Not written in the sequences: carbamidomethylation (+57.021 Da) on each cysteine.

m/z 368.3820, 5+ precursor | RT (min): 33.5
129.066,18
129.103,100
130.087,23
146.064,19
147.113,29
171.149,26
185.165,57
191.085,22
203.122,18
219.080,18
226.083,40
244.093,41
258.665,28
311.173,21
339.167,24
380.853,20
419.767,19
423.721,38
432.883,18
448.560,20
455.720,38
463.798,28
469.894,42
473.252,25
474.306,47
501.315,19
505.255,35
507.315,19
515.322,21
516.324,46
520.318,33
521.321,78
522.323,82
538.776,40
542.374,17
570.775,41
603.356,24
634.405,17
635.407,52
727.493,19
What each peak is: {"147.113": "y1", "455.720": "y7++", "505.255": "y8++", "570.775": "y9++", "380.853": "y9+++", "432.883": "y11+++", "244.093": "b2", "129.103": "y1-H2O", "130.087": "y1-NH3", "423.721": "y7-CH4SO++", "473.252": "y8-CH4SO++", "538.776": "y9-CH4SO++", "226.083": "b2-H2O", "339.167": "b3-H2O"}
Ranked matches:
  ENLGQGVMVHRHEGM[Oxidation]K (highly likely)
Mods: oxidation on M15
Share of listed intensity explained: 39%
Backbone bonds with an ion: 6 of 15
Taxon: Mus musculus

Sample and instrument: The material is from Mus musculus. The sample: material: primary hepatocytes; genotype: liver-specific Cluh knockout. Proteins were cut into peptides with trypsin. Setup: Q Exactive, HCD.